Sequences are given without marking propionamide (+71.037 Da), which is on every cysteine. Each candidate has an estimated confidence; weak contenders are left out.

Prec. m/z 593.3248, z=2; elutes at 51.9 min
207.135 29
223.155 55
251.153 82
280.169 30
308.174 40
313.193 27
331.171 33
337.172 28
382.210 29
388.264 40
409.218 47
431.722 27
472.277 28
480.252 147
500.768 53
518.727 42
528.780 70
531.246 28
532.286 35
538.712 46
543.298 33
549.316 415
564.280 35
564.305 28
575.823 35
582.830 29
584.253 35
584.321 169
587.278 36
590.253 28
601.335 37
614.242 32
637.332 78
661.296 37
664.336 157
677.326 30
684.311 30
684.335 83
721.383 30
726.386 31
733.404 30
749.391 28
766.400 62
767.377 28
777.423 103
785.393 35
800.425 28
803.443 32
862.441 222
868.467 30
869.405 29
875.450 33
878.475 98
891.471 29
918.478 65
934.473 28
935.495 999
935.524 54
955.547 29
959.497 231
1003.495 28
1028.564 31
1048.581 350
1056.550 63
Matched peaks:
| m/z | ion |
|---|---|
| 549.316 | y5+ |
| 664.336 | y6+ |
| 777.423 | y7+ |
| 878.475 | y8+ |
| 935.495 | y9+ |
| 1048.581 | y10+ |
| 251.153 | b2+ |
| 308.174 | b3+ |
| 409.218 | b4+ |
| 637.332 | b6+ |
| 532.286 | y5-NH3+ |
| 918.478 | y9-NH3+ |
| 766.400 | b7-H2O+ |
| 767.377 | b7-NH3+ |
| 223.155 | a2+ |
| 584.321 | precursor-H2O++ |
Match: HLGTLN(deam)FGGIR
Probability: 99%
Elemental formula: C53H84N16O15
Bond coverage: 6 of 10
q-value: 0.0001
Protein: V-type proton ATPase 116 kDa subunit a 1 (ATP6V0A1, Q93050)
Location: 667-677
Measured neutral mass: 1184.635 Da

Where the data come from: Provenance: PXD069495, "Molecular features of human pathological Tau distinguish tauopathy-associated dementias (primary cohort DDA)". Sample from Homo sapiens. The sample: material: cerebral cortex; clinical group: chronic traumatic encephalopathy; extract: sarkosyl-insoluble fraction. Digestion of the proteins employed trypsin. Acquisition instrument: timsTOF Pro.